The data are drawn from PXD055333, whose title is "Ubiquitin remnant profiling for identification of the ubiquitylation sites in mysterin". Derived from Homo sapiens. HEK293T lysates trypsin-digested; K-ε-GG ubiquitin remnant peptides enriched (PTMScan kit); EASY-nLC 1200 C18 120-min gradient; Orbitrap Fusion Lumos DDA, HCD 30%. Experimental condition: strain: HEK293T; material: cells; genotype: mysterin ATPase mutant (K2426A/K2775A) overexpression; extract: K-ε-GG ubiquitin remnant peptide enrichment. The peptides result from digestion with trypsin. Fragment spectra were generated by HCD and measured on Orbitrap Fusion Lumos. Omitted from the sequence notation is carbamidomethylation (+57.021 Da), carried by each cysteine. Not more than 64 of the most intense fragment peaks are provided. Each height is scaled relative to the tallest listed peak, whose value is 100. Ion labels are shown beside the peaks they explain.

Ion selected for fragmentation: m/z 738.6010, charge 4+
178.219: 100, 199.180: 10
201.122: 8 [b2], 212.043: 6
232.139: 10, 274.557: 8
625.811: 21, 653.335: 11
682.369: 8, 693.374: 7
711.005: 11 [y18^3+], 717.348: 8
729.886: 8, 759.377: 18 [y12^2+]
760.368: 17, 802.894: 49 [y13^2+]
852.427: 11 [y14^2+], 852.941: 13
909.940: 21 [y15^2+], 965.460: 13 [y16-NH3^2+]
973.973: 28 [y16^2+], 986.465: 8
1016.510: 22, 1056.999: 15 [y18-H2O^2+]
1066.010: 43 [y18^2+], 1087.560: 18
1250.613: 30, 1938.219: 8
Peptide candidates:
#1 VTESASVM[+15.9949]PSQDVSGSEDTFPNK[+114.0429]RPR, probability 90%
Chemical formula: C121H195N37O47S | Calculated mass: 2950.3727 Da | Cleavages seen: 7 of 25 | Species: Homo sapiens | Precursor neutral mass: 2950.375 Da | Order taken from the database: V1-T2, E3-M8, P9-S10, G15-R26